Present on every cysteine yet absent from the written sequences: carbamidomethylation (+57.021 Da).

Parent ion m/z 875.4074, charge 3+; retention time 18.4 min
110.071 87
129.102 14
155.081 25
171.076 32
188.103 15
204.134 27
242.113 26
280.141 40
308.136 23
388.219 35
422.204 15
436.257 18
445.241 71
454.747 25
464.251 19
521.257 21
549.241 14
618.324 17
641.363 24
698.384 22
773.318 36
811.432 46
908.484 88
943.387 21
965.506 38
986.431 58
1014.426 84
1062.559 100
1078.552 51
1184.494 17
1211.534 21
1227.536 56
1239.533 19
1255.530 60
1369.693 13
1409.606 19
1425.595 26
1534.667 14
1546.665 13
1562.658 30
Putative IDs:
1. GDRGENGSP[Oxidation]GAP[Oxidation]GAPGHP[Oxidation]GPP[Oxidation]GPVGPSGK | 40%
2. GDRGENGSP[Oxidation]GAP[Oxidation]GAP[Oxidation]GHPGPP[Oxidation]GPVGPSGK | 30%
Neutral mass: 2623.200 Da
Peaks accounted for under the best match:
204.13 → y2
388.22 → y4
445.24 → y5
641.36 → y7
698.38 → y8
811.43 → y9
908.48 → y10
454.75 → y10^2
965.51 → y11
1078.55 → y12
1369.69 → y15
773.32 → b8
943.39 → b10
1014.43 → b11
1184.49 → b13
1255.53 → b14
1409.61 → b16
1546.67 → b17
129.10 → y1-18
986.43 → a11
1227.54 → a14
155.08 → int. PG
171.08 → int. P[Oxidation]G
242.11 → int. P[Oxidation]GA
308.14 → int. GHP[Oxidation]
464.25 → int. PP[Oxidation]GPV
110.07 → imm. H

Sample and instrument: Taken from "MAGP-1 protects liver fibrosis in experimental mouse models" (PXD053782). Species: Mus musculus. The study asks how loss of the microfibril protein MFAP-2 affects the extracellular matrix in fibrotic mouse liver. Livers from Mfap2 knockout mice and wild-type littermates, both given carbon tetrachloride (CCl4) for 8 weeks, were decellularized, and the insoluble matrisome of the scaffolds was compared by label-free proteomics. Sample conditions: material: liver extracellular matrix scaffold; genotype: wild type (Mfap2+/+ littermate); treatment: carbon tetrachloride (CCl4) injection; time: 8 weeks of CCl4; extract: decellularized insoluble matrix, in-solution digest. Digestion: trypsin. Data were collected with HCD fragmentation on LTQ Orbitrap Elite.